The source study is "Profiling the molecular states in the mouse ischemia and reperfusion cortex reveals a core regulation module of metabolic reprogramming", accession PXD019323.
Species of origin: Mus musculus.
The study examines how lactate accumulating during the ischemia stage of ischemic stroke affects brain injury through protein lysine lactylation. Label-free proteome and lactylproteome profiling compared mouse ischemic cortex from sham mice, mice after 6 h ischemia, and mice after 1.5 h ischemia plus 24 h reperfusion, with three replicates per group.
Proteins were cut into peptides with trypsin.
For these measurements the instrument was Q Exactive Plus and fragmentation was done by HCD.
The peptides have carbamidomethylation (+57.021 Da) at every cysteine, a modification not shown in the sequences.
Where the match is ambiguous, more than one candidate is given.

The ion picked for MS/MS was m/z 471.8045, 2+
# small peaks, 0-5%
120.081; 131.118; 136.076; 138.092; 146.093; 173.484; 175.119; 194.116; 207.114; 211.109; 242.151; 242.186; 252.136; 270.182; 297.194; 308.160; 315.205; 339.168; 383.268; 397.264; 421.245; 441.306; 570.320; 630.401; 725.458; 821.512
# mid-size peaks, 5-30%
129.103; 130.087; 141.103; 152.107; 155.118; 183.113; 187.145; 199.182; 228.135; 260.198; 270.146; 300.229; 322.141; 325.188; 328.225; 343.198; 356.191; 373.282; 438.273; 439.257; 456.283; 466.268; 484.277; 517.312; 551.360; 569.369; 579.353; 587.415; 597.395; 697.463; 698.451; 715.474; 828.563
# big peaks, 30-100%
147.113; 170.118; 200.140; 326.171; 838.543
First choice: NLQK(hib)IIK
How sure: 90%
Modifications: hydroxyisobutyrylation on K4
Elemental formula: C43H79N11O12
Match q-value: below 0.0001
Order not shown by the fragments: none
Assigned peaks:
129.103 → y1-H2O
130.087 → y1-NH3
147.113 → y1
200.140 → a2
211.109 → b2-NH3
228.135 → b2
242.151 → internal-LQ
242.186 → y2-H2O
260.198 → y2
300.229 → internal-K(hib)I-CO
315.205 → internal-QK(hib)-CO
328.225 → internal-K(hib)I
339.168 → b3-NH3
343.198 → internal-QK(hib)
356.191 → b3
373.282 → y3
441.306 → internal-K(hib)II
456.283 → internal-LQK(hib)
569.369 → internal-LQK(hib)I
587.415 → y4
698.451 → y5-NH3
715.474 → y5
828.563 → y6